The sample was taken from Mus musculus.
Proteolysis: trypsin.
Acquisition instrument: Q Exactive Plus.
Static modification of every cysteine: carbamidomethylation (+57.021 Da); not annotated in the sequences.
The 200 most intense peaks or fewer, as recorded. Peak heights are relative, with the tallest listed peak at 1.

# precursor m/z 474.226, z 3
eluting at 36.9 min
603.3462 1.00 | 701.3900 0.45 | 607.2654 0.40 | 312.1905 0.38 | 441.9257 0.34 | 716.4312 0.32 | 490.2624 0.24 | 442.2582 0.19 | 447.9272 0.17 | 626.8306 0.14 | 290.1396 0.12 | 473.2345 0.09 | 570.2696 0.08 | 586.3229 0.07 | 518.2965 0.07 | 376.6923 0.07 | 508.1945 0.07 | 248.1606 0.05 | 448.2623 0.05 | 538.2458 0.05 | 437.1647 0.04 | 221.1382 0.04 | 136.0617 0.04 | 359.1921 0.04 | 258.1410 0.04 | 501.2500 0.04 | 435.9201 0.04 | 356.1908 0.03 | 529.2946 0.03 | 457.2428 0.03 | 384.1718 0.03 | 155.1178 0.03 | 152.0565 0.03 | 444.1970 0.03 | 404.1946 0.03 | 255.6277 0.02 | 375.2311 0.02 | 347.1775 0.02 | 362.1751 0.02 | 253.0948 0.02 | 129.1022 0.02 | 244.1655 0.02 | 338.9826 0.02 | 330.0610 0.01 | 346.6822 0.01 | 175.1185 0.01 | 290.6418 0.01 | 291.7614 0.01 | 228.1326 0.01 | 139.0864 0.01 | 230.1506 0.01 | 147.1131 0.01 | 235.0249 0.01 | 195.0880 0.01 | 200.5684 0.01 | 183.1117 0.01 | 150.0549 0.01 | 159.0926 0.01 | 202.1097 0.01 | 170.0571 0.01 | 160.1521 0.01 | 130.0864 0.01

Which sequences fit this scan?
S(+79.97)PGHM(+15.99)VILNQTK, 98%

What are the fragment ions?
147.1131 = y1; 248.1606 = y2; 490.2624 = y4; 603.3462 = y5; 716.4312 = y6; 129.1022 = y1-18; 130.0864 = y1-17; 230.1506 = y2-18; 359.1921 = y3-17; 586.3229 = y5-17; 508.1945 = b5-98; 607.2654 = b6-98; 195.0880 = GH internal; 228.1326 = LN internal; 356.1908 = LNQ internal; 384.1718 = HM(+15.99)V internal; 457.2428 = LNQT internal; 538.2458 = PGHM(+15.99)V internal

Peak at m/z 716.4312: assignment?
You are looking at y6 at m/z 716.4312, which corresponds to the last 6 residues (ILNQTK), charge 1+.

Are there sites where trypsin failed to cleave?
Missed cleavages: none.

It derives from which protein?
SAFB-like transcription modulator (Sltm, Q8CH25), residues 552 to 563.